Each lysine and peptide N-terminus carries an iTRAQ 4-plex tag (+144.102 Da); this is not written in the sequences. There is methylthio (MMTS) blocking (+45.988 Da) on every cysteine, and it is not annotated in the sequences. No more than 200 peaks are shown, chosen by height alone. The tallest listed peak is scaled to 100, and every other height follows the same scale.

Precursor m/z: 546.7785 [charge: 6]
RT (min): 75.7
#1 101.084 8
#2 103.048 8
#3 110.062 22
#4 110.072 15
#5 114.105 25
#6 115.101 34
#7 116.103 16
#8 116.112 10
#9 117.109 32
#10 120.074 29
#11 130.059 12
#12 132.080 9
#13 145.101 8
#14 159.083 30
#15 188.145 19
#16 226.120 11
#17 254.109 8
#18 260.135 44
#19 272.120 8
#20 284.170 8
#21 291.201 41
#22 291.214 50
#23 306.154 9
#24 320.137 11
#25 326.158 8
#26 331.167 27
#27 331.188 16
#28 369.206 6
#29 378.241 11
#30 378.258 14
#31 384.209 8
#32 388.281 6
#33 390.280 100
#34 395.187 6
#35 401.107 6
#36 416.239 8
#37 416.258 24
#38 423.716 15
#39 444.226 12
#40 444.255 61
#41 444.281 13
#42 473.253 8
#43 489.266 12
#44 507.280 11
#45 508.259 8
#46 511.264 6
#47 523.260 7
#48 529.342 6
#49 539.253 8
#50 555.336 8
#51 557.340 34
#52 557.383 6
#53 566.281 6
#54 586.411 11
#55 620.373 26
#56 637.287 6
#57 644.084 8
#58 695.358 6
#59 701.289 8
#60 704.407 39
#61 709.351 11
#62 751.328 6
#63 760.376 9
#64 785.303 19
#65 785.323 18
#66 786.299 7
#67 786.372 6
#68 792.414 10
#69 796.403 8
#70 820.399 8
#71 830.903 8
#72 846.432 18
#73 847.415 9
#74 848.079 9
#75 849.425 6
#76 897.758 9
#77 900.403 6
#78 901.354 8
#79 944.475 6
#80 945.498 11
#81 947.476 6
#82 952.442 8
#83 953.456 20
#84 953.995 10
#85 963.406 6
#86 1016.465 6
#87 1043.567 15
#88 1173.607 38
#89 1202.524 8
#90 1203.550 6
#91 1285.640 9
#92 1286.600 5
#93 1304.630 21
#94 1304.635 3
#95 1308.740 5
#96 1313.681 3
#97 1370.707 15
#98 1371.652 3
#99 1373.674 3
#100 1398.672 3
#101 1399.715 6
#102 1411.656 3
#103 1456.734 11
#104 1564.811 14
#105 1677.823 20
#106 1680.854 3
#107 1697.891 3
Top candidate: DALLFWNM[Oxidation]RPDASLDPSSLHGGCPVVK
Chance of being right: 90%
Mods: oxidation on M8; Molecular formula: C139[13C]6H227N37[15N]2O41S3; Explained intensity: 43%; Bond coverage: 13 of 26; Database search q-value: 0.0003; Source protein: Prolyl 4-hydroxylase 5 (P4H5, Q24JN5); Species: Arabidopsis thaliana; Measured neutral mass: 3274.627 Da
Fragment assignments: 110.072 = imm(H); 114.105 = reporter ion; 115.101 = reporter ion; 116.103 = reporter ion; 116.112 = reporter ion; 117.109 = reporter ion; 260.135 = b1+; 291.214 = y1+; 331.167 = b2+; 390.280 = y2+; 401.107 = internal HGGC; 416.258 = a3+; 444.255 = b3+; 529.342 = a4+; 557.340 = b4+; 586.411 = y4+; 704.407 = b5+; 760.376 = b11++; 792.414 = y6+; 830.903 = b13-NH3++; 849.425 = y7+; 944.475 = b15-H2O++; 953.456 = b15++; 1286.600 = y22++; 1370.707 = y12+; 1677.823 = b13+

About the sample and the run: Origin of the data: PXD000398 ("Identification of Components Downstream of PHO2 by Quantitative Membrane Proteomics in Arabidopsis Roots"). The sample analysed here came from Arabidopsis thaliana. Protein digestion was performed with trypsin. Instrument used: TripleTOF 5600.